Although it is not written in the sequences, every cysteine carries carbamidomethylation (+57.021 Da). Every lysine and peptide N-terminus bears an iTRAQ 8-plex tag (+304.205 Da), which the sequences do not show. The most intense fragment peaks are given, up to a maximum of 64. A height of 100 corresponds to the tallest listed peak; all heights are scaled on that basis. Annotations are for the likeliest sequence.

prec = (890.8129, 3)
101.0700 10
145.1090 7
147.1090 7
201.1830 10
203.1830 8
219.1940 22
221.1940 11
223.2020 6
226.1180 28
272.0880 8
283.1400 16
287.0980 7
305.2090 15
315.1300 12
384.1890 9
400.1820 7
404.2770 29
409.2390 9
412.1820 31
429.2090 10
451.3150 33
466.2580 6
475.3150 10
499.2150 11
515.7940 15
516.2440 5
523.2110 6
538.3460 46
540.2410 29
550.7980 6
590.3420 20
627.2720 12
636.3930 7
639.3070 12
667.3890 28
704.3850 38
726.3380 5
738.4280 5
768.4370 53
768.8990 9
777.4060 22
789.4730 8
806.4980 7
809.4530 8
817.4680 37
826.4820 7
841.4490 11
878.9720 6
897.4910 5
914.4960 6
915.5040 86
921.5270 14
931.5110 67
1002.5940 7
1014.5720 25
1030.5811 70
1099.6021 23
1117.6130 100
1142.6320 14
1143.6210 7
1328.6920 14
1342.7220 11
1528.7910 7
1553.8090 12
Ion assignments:
| m/z | ion |
|---|---|
| 101.0700 | imm Q |
| 226.1180 | PQ internal |
| 283.1400 | PQG internal |
| 305.2090 | intact tag |
| 315.1300 | QGE internal |
| 404.2770 | b1 |
| 412.1820 | PQGE internal |
| 451.3150 | y1 |
| 475.3150 | b2 |
| 538.3460 | y2 |
| 540.2410 | PQGEQ internal |
| 590.3420 | b3 |
| 639.3070 | PQGEQV internal |
| 667.3890 | y3 |
| 704.3850 | b4 |
| 768.4370 | y4 |
| 768.8990 | y11-17^2 |
| 777.4060 | y11^2 |
| 789.4730 | a5 |
| 817.4680 | b5 |
| 897.4910 | y5-18 |
| 915.5040 | y5 |
| 931.5110 | b6 |
| 1014.5720 | y6 |
| 1030.5811 | b7 |
| 1099.6021 | b8-18 |
| 1117.6130 | b8 |
| 1142.6320 | y7 |
| 1328.6920 | y9 |
| 1342.7220 | b10 |
| 1528.7910 | b12 |
| 1553.8090 | y11 |
Candidates:
  VADNINVSPQGEQVFTESK (confidence 0.99)
Elemental formula: C102[13C]14H188N30[15N]2O39
Theoretical neutral mass: 2669.4122 Da
Share of listed intensity explained: 77%
Organism: Phaeodactylum tricornutum
Observed mass: 2669.417 Da

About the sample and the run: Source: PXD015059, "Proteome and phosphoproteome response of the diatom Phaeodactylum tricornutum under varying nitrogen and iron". Derived from Phaeodactylum tricornutum. Conditions of this sample: material: cells. The protease here was trypsin. The spectra were recorded on LTQ Orbitrap Velos.